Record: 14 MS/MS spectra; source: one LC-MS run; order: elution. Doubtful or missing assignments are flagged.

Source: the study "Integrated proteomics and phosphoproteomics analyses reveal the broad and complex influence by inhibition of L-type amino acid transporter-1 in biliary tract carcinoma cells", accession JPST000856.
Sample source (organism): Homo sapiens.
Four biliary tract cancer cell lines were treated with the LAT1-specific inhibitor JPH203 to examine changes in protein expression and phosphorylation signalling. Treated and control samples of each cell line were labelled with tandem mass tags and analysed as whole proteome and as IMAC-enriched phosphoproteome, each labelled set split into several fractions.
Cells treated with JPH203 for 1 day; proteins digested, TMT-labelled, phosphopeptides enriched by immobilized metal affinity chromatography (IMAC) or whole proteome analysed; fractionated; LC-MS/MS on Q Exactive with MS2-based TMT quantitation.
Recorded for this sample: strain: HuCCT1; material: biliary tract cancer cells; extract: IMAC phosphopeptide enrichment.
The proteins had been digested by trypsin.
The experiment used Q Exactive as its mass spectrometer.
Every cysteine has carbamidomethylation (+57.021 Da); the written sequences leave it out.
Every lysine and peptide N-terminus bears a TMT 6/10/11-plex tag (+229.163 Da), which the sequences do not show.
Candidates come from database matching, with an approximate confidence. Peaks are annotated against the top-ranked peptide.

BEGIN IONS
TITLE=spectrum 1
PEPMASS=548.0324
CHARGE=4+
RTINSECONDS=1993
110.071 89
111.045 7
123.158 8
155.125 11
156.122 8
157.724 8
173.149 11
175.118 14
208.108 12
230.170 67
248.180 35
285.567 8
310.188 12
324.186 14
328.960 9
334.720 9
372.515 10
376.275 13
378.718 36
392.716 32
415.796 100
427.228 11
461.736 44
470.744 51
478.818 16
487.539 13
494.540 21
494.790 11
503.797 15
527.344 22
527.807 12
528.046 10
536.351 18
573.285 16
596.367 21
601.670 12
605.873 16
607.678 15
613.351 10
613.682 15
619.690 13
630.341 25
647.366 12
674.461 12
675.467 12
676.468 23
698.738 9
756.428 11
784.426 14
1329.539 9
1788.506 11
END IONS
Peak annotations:
376.275	y1
415.796	y3++
527.807	y5++
647.366	b4
324.186	b4++
784.426	b5
392.716	b5++
478.818	y5-H3PO4++
527.344	y6-H3PO4++
630.341	b4-NH3
427.228	b6-H2O++
470.744	b7-H3PO4++
756.428	a5
110.071	immonium H
230.170	whole tag
First choice: RSSSHSS[Phospho]PGS[Phospho]PKK
Posterior probability: 60%
Runners-up: RSSSHS[Phospho]SPGS[Phospho]PKK (35%)

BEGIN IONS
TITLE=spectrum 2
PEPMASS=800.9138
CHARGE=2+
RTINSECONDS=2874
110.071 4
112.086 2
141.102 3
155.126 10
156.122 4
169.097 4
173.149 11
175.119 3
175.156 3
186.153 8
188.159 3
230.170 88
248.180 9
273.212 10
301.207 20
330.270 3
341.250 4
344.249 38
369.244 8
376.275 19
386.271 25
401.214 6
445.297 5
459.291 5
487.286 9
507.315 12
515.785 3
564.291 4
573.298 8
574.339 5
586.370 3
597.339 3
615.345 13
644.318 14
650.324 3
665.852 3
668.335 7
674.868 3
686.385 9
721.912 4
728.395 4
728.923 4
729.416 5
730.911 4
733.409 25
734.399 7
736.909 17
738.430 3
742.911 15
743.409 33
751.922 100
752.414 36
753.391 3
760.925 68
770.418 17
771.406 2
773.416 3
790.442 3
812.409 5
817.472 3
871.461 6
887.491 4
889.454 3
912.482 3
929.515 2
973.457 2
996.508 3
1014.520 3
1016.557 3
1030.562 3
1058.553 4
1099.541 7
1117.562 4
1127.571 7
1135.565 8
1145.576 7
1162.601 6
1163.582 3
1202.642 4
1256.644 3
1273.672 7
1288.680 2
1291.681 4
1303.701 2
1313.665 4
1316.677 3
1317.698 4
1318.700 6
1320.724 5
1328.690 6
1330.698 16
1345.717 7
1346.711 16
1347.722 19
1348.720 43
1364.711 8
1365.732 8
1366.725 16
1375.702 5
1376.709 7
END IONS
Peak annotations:
376.275	y1
301.207	b1
487.286	b2
615.345	b3
686.385	b4
773.416	b5
929.515	b6
1058.553	b7
445.297	y2-H3PO4
574.339	y3-H3PO4
817.472	y5-H3PO4
1016.557	y7-H3PO4
1202.642	y8-H3PO4
597.339	b3-H2O
912.482	b6-NH3
1127.571	b8-H3PO4
564.291	b8-H3PO4++
273.212	a1
459.291	a2
1030.562	a7
751.922	p-H3PO4++
112.086	immonium R-NH3
230.170	whole tag
First choice: AWQASRES[Phospho]K
Posterior probability: 99%
Runners-up: none in contention
Share of listed intensity explained: 31%; Backbone bonds with an ion: 8 of 8

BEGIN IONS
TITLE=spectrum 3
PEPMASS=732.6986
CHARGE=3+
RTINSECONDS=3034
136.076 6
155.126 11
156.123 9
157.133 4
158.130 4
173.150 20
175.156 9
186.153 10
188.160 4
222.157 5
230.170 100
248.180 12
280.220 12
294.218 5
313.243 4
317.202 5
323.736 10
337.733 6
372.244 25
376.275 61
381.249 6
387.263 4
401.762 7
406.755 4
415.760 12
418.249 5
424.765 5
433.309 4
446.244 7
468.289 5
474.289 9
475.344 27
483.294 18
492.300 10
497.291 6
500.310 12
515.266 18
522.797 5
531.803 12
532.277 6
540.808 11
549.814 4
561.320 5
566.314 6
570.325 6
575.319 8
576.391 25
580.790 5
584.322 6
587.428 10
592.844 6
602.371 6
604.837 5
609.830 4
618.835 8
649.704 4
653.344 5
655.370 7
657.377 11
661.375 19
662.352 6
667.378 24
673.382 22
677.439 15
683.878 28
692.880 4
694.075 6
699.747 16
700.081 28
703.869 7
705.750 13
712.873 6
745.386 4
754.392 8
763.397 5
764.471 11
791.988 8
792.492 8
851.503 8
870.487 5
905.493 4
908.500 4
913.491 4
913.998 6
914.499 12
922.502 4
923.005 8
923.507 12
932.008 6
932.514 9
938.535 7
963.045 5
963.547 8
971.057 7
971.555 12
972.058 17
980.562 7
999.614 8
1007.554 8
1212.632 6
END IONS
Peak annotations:
376.275	y1
475.344	y2
576.391	y3
677.439	y4
764.471	y5
851.503	y6
938.535	y7
587.428	b1
294.218	b1++
337.733	b2++
1007.554	y8-H3PO4
372.244	b3-H3PO4++
415.760	b4-H3PO4++
497.291	b5-H3PO4++
580.790	b6-H3PO4++
136.076	immonium Y
230.170	whole tag
First choice: KSS[Phospho]SYS[Phospho]SSSTTVK
Posterior probability: 60%
Runners-up: KSSS[Phospho]YS[Phospho]SSSTTVK (20%); KSS[Phospho]SYSS[Phospho]SSTTVK (5%); another sequence or form (15%)

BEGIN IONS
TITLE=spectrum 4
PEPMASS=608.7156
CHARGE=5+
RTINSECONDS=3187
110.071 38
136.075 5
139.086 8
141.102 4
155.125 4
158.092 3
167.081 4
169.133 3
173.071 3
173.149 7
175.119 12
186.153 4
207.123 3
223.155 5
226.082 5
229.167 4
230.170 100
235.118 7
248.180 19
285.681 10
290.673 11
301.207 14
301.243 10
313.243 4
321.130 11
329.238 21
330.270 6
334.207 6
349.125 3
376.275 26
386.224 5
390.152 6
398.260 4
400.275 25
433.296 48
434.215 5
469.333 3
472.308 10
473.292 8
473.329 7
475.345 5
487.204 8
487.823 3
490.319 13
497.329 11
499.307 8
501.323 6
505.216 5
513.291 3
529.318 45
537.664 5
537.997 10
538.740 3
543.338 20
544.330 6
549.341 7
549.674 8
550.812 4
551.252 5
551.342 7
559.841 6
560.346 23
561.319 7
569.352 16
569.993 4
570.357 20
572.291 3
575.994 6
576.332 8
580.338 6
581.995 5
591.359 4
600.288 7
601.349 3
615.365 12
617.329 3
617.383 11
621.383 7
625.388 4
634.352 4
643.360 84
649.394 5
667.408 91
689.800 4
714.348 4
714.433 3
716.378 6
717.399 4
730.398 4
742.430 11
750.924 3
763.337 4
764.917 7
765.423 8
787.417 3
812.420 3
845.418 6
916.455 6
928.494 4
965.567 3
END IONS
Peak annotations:
376.275	y1
433.296	y2
570.357	y3
285.681	y3++
667.408	y4
334.207	y4++
329.238	b1
400.275	b2
529.318	b3
643.360	b4
742.430	b5
928.494	b7
764.917	b10++
649.394	y4-H2O
550.812	y8-H3PO4++
301.243	a1
501.323	a3
615.365	a4
714.433	a5
207.123	internal PH-CO
235.118	internal PH
472.308	internal KN
473.292	internal DK
544.330	internal ADK
601.349	internal KNE
716.378	internal DKNE
110.071	immonium H
230.170	whole tag
765.423	b10++ 13C
First choice: VAENVADKNEEPSS[Phospho]NHIPHGK
Posterior probability: 85%
Runners-up: VAENVADKNEEPS[Phospho]SNHIPHGK (15%)
Share of listed intensity explained: 58%; Backbone bonds with an ion: 11 of 20

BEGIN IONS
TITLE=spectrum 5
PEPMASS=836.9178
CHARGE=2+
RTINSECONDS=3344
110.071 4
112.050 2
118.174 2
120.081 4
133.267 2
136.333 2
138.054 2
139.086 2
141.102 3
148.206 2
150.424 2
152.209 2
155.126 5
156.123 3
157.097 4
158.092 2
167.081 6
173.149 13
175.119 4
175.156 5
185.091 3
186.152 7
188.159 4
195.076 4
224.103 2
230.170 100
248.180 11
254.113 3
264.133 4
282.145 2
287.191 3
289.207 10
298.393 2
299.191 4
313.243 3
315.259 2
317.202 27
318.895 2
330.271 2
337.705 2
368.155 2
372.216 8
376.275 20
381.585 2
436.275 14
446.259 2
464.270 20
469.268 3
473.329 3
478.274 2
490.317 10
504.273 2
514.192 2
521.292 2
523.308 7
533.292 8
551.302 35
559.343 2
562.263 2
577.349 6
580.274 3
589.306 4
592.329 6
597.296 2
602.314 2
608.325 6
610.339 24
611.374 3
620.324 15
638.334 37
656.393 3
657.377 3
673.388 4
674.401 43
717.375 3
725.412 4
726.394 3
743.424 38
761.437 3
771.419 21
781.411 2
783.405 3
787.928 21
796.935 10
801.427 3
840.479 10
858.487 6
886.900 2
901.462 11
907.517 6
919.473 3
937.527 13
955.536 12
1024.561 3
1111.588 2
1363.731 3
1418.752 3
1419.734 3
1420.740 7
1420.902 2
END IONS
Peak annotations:
376.275	y1
490.317	y2
577.349	y3
674.401	y4
761.437	y5
858.487	y6
955.536	y7
478.274	y7++
317.202	b1
464.270	b2
551.302	b3
559.343	y3-H2O
656.393	y4-H2O
657.377	y4-NH3
743.424	y5-H2O
372.216	y5-H2O++
840.479	y6-H2O
937.527	y7-H2O
469.268	y7-H2O++
1024.561	y8-H3PO4
1111.588	y9-H3PO4
446.259	b2-H2O
533.292	b3-H2O
620.324	b4-H3PO4
717.375	b5-H3PO4
901.462	b7-H3PO4
289.207	a1
436.275	a2
523.308	a3
787.928	p-H3PO4++
157.097	internal PS-CO
167.081	internal PS-H2O
185.091	internal PS
264.133	internal PPS-H2O
282.145	internal PPS
580.274	internal PPSPSN
120.081	immonium F
230.170	whole tag
First choice: SFSS[Phospho]PPSPSNK
Posterior probability: 50%
Runners-up: SFSSPPS[Phospho]PSNK (50%)

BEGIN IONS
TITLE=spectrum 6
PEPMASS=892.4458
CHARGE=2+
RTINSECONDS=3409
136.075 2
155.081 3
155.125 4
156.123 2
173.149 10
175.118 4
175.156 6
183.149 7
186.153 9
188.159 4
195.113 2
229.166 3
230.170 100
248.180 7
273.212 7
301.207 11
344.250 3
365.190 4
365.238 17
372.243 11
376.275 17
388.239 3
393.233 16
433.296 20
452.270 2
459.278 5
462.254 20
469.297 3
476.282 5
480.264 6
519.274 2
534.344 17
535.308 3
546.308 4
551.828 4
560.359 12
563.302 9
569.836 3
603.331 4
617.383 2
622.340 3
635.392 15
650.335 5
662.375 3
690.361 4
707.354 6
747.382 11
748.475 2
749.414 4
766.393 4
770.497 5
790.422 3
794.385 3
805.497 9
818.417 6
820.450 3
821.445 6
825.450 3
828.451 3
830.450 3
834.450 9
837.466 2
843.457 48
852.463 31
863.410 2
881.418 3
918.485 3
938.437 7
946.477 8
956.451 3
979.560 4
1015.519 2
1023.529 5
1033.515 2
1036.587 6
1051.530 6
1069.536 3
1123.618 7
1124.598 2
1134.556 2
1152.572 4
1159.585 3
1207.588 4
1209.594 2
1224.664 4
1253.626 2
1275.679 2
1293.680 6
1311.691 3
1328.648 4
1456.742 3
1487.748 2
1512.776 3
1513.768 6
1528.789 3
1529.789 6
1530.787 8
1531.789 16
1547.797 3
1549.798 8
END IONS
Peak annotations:
376.275	y1
433.296	y2
534.344	y3
635.392	y4
748.475	y5
805.497	y6
979.560	y8
1036.587	y9
1123.618	y10
1224.664	y11
393.233	b1
617.383	y4-H2O
1293.680	y12-H3PO4
462.254	b2-H3PO4
563.302	b3-H3PO4
650.335	b4-H3PO4
707.354	b5-H3PO4
794.385	b6-H3PO4
881.418	b7-H3PO4
938.437	b8-H3PO4
1051.530	b9-H3PO4
1152.572	b10-H3PO4
1253.626	b11-H3PO4
365.238	a1
843.457	p-H3PO4++
136.075	immonium Y
230.170	whole tag
First choice: YS[Phospho]TSGSSGLTTGK
Posterior probability: 60%
Runners-up: YST[Phospho]SGSSGLTTGK (35%)

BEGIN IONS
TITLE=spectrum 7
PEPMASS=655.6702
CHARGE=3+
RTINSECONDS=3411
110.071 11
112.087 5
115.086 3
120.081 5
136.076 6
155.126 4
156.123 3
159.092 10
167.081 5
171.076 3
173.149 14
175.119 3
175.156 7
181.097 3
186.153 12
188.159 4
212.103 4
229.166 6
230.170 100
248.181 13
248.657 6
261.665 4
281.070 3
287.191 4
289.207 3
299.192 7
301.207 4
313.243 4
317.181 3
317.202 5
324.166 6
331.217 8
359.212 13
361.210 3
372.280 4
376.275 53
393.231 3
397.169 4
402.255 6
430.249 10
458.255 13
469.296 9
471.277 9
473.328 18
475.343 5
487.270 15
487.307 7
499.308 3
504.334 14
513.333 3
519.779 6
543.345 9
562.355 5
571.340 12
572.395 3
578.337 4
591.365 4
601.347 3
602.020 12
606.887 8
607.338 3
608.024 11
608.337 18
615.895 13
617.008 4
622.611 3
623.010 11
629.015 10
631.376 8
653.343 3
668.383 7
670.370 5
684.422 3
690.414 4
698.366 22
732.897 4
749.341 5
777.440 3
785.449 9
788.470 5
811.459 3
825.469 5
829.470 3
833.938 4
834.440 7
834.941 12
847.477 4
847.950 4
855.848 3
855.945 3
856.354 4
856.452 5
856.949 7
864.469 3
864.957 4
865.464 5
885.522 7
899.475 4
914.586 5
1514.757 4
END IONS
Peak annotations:
376.275	y1
562.355	y2
359.212	b1
430.249	b2
487.270	b3
698.366	b5
519.779	b8++
631.376	y3-H3PO4
829.470	y5-H3PO4
653.343	b11-H3PO4++
331.217	a1
402.255	a2
670.370	a5
623.010	p-H3PO4+++
112.087	immonium R-NH3
159.092	immonium W
230.170	whole tag
First choice: EAGPNPSRPTS[Phospho]WK
Posterior probability: 80%
Runners-up: EAGPNPSRPT[Phospho]SWK (10%); EAGPNPS[Phospho]RPTSWK (5%)

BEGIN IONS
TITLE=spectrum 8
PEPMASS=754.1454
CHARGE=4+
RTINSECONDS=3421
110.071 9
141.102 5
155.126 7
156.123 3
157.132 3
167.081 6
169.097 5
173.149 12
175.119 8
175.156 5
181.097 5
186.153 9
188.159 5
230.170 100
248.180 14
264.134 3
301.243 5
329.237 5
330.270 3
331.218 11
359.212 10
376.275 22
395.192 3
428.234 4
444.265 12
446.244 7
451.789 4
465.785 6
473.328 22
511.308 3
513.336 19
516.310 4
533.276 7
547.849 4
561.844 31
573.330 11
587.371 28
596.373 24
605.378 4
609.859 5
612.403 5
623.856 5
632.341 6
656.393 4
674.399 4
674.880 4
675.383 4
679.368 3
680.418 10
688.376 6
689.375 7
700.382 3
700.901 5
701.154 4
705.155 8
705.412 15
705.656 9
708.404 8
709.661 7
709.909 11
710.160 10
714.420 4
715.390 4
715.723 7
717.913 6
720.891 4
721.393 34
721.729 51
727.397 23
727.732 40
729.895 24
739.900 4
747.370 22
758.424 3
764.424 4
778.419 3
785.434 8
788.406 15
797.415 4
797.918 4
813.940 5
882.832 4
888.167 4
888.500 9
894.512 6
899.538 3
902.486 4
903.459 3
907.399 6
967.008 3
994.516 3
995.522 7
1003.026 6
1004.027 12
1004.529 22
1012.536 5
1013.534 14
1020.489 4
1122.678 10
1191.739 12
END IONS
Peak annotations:
376.275	y1
473.328	y2
513.336	y7++
329.237	b1
444.265	b2
465.785	b4++
516.310	b5++
573.330	b6++
623.856	b7++
688.376	b8++
612.403	y3-NH3
547.849	y8-H3PO4++
1191.739	y9-H3PO4
596.373	y9-H3PO4++
680.418	y11-H3PO4++
720.891	y11-NH3++
679.368	b8-H2O++
729.895	b9-H3PO4++
778.419	b10-H3PO4++
813.940	b11-H3PO4++
301.243	a1
230.170	whole tag
First choice: VDKETNTET[Phospho]PAPS[Phospho]PTVVRPK
Posterior probability: 98%
Runners-up: none in contention
Share of listed intensity explained: 31%; Backbone bonds with an ion: 10 of 19

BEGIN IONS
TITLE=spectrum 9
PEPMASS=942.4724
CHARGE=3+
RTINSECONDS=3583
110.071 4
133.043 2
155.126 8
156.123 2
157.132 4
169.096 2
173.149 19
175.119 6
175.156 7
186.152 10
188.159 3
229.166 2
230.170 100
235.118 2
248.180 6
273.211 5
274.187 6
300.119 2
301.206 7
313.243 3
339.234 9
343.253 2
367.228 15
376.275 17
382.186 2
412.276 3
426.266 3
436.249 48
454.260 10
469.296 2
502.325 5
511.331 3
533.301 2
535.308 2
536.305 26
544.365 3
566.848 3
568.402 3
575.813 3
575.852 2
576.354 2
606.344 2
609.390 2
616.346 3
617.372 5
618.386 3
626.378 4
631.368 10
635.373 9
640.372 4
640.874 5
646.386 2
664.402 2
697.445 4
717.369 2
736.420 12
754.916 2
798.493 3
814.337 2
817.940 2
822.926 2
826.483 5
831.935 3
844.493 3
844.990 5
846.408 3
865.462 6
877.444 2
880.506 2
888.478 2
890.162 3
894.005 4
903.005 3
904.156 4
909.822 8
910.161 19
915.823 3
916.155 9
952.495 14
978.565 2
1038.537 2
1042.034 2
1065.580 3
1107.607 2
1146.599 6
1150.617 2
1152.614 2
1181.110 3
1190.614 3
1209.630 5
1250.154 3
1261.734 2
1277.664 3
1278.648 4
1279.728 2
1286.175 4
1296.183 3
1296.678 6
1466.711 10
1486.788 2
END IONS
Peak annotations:
376.275	y1
536.305	y2
635.373	y3
736.420	y4
865.462	y5
952.495	y6
1065.580	y7
1152.614	y8
1209.630	y9
1466.711	y11
1146.599	y16++
367.228	b1
1181.110	y17-H3PO4++
436.249	b2-H3PO4
646.386	b4-H3PO4
502.325	b5-H3PO4++
566.848	b6-H3PO4++
1261.734	b7-H3PO4
631.368	b7-H3PO4++
831.935	b11-H3PO4++
888.478	b12-H3PO4++
339.234	a1
909.822	p-H3PO4+++
568.402	internal PIK
616.346	internal KEE
697.445	internal PIKE
826.483	internal PIKEE
110.071	immonium H
133.043	immonium C(cam)
230.170	whole tag
910.161	p-H3PO4+++ 13C
First choice: HS[Phospho]PIKEEPCGSLSETVCK
Posterior probability: 90%
Runners-up: none in contention
Share of listed intensity explained: 58%; Backbone bonds with an ion: 12 of 17

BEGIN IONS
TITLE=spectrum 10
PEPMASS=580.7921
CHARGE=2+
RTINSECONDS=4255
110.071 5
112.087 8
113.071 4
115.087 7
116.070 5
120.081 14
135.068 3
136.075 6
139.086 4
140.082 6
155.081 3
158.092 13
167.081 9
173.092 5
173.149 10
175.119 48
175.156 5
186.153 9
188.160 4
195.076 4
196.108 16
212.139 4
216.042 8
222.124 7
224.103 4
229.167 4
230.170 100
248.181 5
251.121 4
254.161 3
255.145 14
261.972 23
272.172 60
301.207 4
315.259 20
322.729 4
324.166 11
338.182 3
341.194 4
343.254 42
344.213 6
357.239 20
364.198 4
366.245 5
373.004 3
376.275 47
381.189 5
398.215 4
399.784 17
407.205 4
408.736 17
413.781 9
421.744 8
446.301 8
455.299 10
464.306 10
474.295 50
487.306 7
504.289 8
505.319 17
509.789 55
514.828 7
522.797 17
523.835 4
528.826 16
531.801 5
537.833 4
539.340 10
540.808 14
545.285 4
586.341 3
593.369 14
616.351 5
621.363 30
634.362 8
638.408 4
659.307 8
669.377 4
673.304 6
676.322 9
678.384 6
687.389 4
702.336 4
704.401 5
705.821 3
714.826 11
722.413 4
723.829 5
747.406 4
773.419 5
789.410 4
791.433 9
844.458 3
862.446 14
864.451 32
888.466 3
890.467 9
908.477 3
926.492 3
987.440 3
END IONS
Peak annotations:
175.119	y1
272.172	y2
343.254	b1
474.295	b2
621.363	b3
722.413	b4
158.092	y1-NH3
254.161	y2-H2O
255.145	y2-NH3
341.194	y3-H3PO4
704.401	b4-H2O
791.433	b5-H3PO4
315.259	a1
446.301	a2
593.369	a3
531.801	p-H3PO4++
112.087	immonium R-NH3
120.081	immonium F
230.170	whole tag
First choice: LMFTS[Phospho]PR
Posterior probability: 99%
Runners-up: none in contention
Share of listed intensity explained: 40%; Backbone bonds with an ion: 6 of 6

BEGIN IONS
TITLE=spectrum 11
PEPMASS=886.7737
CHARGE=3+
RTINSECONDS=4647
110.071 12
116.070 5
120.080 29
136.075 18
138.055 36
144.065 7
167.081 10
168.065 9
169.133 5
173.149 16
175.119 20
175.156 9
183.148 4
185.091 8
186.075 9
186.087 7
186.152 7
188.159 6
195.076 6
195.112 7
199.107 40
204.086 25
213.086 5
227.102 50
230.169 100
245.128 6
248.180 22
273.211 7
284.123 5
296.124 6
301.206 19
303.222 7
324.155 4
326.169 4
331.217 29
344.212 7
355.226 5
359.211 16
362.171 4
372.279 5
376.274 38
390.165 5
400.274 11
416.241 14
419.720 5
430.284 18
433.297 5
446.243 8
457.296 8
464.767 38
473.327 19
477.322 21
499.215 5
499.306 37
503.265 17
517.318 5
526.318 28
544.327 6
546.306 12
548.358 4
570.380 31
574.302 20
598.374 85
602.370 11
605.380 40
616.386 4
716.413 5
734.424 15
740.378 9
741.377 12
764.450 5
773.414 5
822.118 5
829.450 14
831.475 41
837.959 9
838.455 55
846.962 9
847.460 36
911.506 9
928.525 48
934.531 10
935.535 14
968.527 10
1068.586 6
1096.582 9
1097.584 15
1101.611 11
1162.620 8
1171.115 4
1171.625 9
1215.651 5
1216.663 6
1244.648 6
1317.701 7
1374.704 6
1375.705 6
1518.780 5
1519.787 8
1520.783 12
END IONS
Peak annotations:
376.274	y1
477.322	y2
548.358	y3
605.380	y4
734.424	y5
831.475	y6
416.241	y6++
928.525	y7
464.767	y7++
546.306	y8++
1317.701	y10
331.217	b1
430.284	b2
517.318	b3
616.386	b4
716.413	y5-H2O
499.306	b3-H2O
598.374	b4-H2O
911.506	b7-H3PO4
968.527	b8-H3PO4
1096.582	b9-H3PO4
303.222	a1
284.123	internal PEG
324.155	internal PPE
390.165	internal PEY
120.080	immonium F
136.075	immonium Y
230.169	whole tag
First choice: TVSVPS[Phospho]EGQFPEYPPEGATK
Posterior probability: 90%
Runners-up: TVS[Phospho]VPSEGQFPEYPPEGATK (5%)
Share of listed intensity explained: 43%; Backbone bonds with an ion: 13 of 19

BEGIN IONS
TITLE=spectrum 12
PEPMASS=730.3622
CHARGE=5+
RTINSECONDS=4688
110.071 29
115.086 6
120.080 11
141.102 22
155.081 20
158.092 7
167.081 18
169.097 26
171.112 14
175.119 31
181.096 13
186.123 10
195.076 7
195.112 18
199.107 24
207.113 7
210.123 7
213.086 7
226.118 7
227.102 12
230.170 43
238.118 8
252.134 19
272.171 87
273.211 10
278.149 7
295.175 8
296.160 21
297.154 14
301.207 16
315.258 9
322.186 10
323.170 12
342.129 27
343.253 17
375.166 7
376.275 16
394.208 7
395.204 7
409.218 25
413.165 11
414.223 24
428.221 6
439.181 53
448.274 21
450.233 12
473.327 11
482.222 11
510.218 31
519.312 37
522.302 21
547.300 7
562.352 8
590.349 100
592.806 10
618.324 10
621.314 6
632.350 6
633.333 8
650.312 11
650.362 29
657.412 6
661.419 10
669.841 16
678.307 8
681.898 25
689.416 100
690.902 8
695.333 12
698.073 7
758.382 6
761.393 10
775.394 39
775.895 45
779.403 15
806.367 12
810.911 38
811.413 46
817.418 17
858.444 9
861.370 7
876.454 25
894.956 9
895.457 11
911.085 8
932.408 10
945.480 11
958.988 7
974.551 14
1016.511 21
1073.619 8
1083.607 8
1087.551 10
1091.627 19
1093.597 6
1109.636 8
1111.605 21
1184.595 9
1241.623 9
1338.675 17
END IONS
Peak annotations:
175.119	y1
322.186	y2
409.218	y3
522.302	y4
650.362	y5
779.403	y6
876.454	y7
301.207	b1
448.274	b2
519.312	b3
590.349	b4
689.416	b5
974.551	b8
1111.605	b9
775.394	b13++
810.911	b14++
894.956	b16++
958.988	b17++
158.092	y1-NH3
632.350	y5-H2O
633.333	y5-NH3
761.393	y6-H2O
858.444	y7-H2O
945.480	y8-H3PO4
1016.511	y9-H3PO4
1087.551	y10-H3PO4
1184.595	y11-H3PO4
592.806	y11-H3PO4++
1241.623	y12-H3PO4
621.314	y12-H3PO4++
1338.675	y13-H3PO4
669.841	y13-H3PO4++
817.418	y16-H3PO4++
1093.597	b9-H2O
547.300	b9-H2O++
273.211	a1
562.352	a4
661.419	a5
1083.607	a9
141.102	internal AP-CO
155.081	internal PG
169.097	internal AP
171.112	internal AV
181.096	internal PT-H2O
195.112	internal PP
199.107	internal PT
226.118	internal QP
227.102	internal PE
252.134	internal PGP
278.149	internal PPT-H2O
296.160	internal PPT
297.154	internal PAQ
323.170	internal QPP
342.129	internal PED
394.208	internal PAQP
413.165	internal PEDA
439.181	internal PPED
450.233	internal PPTPG
510.218	internal PPEDA
110.071	immonium H
120.080	immonium F
230.170	whole tag
775.895	b13++ 13C
811.413	b14++ 13C
895.457	b16++ 13C
First choice: AFAAVPTSHPPEDAPAQPPTPGPAAS[Phospho]PEQLSFR
Posterior probability: 99%
Runners-up: none in contention
Share of listed intensity explained: 75%; Backbone bonds with an ion: 18 of 32

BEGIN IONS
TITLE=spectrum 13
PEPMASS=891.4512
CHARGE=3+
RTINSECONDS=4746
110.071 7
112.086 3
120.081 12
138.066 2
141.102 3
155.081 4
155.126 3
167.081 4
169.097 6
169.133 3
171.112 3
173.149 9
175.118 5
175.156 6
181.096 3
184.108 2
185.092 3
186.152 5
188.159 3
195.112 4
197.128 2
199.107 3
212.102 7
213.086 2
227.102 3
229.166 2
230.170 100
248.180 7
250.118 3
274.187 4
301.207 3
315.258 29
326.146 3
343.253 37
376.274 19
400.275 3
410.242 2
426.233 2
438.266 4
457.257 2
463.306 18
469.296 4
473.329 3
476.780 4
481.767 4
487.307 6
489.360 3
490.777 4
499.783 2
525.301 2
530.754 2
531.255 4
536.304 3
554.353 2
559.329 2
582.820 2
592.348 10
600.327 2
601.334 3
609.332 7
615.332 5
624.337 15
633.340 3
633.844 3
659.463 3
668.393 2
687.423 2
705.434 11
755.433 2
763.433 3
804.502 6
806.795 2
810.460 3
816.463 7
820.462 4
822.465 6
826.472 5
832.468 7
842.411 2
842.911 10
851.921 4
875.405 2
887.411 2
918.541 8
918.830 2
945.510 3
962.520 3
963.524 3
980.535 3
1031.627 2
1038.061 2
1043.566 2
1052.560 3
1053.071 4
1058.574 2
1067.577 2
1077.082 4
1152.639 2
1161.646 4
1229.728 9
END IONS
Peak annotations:
376.274	y1
463.306	y2
592.348	y3
705.434	y4
804.502	y5
918.541	y6
1031.627	y7
1229.728	y9
343.253	b1
554.353	b3
668.393	b4
687.423	y4-H2O
490.777	b7-H3PO4++
530.754	b7-H2O++
531.255	b7-NH3++
582.820	b9-H3PO4++
315.258	a1
326.146	internal PNN
426.233	internal PTIN
525.301	internal PTINV
112.086	immonium R-NH3
230.170	whole tag
First choice: LPNNSS[Phospho]RPST[Phospho]PTINVLESK
Posterior probability: 40%
Runners-up: LPNNSSRPS[Phospho]T[Phospho]PTINVLESK (30%); LPNNS[Phospho]SRPST[Phospho]PTINVLESK (15%); another sequence or form (15%)

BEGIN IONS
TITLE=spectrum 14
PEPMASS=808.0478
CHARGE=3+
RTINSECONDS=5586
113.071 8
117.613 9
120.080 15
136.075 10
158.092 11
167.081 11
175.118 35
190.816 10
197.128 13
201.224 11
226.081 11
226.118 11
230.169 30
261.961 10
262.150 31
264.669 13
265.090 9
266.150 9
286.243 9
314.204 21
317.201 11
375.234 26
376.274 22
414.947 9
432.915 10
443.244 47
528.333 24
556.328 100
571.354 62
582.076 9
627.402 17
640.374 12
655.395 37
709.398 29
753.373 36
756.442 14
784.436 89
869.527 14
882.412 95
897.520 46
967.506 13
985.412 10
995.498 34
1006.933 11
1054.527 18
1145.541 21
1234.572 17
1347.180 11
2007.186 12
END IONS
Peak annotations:
175.118	y1
262.150	y2
375.234	y3
571.354	y5
985.412	y8
317.201	b1
753.373	b5
882.412	b6
995.498	b7
158.092	y1-NH3
640.374	y6-H3PO4
1145.541	y12-H3PO4
443.244	b3-H3PO4
556.328	b4-H3PO4
655.395	b5-H3PO4
784.436	b6-H3PO4
897.520	b7-H3PO4
967.506	a7
197.128	internal PV
230.169	whole tag
First choice: SGS[Phospho]IVELIAGGGSSCS[Phospho]PVLSR
Posterior probability: 95%
Runners-up: none in contention
Share of listed intensity explained: 66%; Backbone bonds with an ion: 9 of 20